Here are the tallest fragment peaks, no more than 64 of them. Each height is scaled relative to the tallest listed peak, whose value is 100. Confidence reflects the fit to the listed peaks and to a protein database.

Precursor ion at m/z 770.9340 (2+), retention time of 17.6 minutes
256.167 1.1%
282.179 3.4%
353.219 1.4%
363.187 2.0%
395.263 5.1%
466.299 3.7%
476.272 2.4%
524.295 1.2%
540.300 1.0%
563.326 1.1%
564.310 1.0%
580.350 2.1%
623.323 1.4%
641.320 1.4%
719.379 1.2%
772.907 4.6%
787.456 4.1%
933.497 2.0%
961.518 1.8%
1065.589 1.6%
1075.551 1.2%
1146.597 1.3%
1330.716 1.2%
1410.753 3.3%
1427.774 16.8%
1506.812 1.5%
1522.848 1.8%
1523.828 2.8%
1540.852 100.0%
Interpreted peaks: 256.167 = int LAA, 282.179 = int PLA, 353.219 = int PLAA, 363.187 = y3+, 395.263 = b4+, 466.299 = b5+, 476.272 = y4+, 540.300 = int PTILD, 563.326 = b6-NH3+, 580.350 = b6+, 787.456 = y7+, 961.518 = y9+, 1065.589 = b11+, 1075.551 = y10+, 1146.597 = y11+, 1330.716 = y13+, 1410.753 = y14-NH3+, 1427.774 = y14+, 1540.852 = parent+
Sequence: IPLAANSSPTILDTK
Est. probability: 0.99
Modifications: none; Elemental formula: C68H117N17O23; Calculated monoisotopic mass: 1539.8508 Da; Matched intensity: 89%; Cleavages seen: 8 of 14; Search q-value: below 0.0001; From protein: CHASE2 domain-containing protein (Amuc_1698, B2UM72); Residues: 277-291; Protein's organism: Akkermansia muciniphila; Observed mass: 1539.853 Da

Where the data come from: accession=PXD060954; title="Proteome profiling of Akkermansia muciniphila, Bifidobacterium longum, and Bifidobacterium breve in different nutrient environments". Organism: Akkermansia muciniphila ATCC BAA-835. The sample: strain: ATCC BAA-835; treatment: monoculture; medium: BHI base medium; material: cell pellet; time: 24 h. For digestion, trypsin was used. Measured on timsTOF Pro.